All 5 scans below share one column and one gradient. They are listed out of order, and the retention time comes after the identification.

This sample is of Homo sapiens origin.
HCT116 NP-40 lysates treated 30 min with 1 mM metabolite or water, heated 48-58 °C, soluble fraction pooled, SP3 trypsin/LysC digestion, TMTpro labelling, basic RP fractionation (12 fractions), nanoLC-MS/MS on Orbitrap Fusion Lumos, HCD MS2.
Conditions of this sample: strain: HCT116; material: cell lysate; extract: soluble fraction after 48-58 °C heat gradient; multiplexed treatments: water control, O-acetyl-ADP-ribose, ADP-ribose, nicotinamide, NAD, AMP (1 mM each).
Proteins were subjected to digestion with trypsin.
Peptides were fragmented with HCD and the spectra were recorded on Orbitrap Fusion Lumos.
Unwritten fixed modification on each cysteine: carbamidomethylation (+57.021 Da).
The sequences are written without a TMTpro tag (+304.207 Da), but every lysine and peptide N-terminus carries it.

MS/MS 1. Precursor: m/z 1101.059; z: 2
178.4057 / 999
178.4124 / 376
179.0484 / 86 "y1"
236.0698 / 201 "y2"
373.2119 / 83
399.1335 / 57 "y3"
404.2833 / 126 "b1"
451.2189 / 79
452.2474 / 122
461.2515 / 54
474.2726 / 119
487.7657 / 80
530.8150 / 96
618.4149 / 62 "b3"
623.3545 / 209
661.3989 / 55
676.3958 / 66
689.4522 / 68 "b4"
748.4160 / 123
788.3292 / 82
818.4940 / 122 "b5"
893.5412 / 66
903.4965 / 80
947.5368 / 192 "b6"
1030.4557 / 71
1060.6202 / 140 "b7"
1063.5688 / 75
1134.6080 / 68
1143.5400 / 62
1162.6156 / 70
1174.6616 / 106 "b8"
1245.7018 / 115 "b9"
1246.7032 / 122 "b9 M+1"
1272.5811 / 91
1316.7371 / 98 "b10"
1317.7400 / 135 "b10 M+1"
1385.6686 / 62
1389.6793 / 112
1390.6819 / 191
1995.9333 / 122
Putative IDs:
1) VLTAEELNAAQTSVAYGC [almost certain, 99%]
Elution time: 63.7 minutes

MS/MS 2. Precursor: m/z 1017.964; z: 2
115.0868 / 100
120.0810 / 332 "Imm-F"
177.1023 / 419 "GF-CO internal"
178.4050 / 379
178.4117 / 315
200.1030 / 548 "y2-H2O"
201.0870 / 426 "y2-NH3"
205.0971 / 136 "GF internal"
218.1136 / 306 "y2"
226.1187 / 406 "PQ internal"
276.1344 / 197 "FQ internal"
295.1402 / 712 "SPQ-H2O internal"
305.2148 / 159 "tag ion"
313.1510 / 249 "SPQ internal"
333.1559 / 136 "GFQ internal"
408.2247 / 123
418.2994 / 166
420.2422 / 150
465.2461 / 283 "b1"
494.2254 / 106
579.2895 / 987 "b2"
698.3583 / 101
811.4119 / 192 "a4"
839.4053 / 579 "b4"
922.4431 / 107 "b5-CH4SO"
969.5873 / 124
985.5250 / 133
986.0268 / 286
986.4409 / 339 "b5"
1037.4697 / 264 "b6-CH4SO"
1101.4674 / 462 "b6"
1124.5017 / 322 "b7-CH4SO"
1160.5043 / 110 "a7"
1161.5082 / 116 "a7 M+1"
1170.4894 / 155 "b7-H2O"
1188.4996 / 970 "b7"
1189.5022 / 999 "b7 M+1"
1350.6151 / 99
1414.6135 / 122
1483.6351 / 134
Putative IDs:
1) CNPYM[Oxidation]DSPQSIGFQA [almost certain, 99%]
Elution time: 40.9 minutes

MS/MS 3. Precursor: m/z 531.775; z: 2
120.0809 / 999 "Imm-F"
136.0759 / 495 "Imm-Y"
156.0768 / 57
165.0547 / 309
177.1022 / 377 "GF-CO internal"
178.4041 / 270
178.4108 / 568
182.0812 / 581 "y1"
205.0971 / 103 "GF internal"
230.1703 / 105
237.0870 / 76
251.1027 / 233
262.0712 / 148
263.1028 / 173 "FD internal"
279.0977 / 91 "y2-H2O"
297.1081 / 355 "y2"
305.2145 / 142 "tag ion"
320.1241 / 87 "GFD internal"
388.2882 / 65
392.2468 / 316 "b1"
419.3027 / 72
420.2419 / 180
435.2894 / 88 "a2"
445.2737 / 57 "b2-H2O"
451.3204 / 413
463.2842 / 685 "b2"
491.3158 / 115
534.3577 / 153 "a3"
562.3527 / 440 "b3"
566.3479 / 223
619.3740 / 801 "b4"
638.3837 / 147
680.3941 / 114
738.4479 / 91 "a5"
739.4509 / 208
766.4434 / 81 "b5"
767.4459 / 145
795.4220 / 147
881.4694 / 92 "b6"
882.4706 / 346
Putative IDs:
1) SAVGFDY [almost certain, 99%]
Elution time: 35.7 minutes

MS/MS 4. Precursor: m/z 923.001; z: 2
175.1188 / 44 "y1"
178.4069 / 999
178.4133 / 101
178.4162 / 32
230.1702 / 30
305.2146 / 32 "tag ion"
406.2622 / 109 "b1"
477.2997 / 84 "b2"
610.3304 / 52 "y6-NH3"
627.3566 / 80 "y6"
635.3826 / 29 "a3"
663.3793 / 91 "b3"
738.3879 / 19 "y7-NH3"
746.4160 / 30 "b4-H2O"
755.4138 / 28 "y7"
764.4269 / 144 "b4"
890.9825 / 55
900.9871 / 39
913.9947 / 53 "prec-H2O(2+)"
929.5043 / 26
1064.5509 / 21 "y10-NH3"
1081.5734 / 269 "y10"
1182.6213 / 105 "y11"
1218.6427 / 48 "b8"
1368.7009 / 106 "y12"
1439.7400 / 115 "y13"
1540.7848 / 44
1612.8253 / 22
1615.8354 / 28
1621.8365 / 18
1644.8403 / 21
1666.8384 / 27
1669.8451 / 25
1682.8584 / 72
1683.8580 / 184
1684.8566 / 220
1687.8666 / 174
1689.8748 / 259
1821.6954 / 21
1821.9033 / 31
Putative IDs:
1) TAWTPTQQPGGQLR [almost certain, 99%]
Elution time: 23.5 minutes

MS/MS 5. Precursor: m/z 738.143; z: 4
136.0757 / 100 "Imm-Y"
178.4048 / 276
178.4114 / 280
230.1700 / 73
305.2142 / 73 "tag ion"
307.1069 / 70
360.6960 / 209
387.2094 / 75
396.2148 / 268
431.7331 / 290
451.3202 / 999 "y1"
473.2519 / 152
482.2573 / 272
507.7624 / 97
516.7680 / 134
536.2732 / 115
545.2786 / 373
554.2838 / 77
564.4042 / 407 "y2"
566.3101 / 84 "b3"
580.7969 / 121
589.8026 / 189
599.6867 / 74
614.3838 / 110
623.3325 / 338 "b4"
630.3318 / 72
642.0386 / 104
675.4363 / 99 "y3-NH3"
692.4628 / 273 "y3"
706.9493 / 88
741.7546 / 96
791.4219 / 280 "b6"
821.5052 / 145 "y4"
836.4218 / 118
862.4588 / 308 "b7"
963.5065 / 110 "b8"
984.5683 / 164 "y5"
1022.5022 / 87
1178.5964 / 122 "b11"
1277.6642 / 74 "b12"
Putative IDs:
1) SSSGPAATSGAVLQAATGM[Oxidation]YEQLK [almost certain, 99%]
Elution time: 62.9 minutes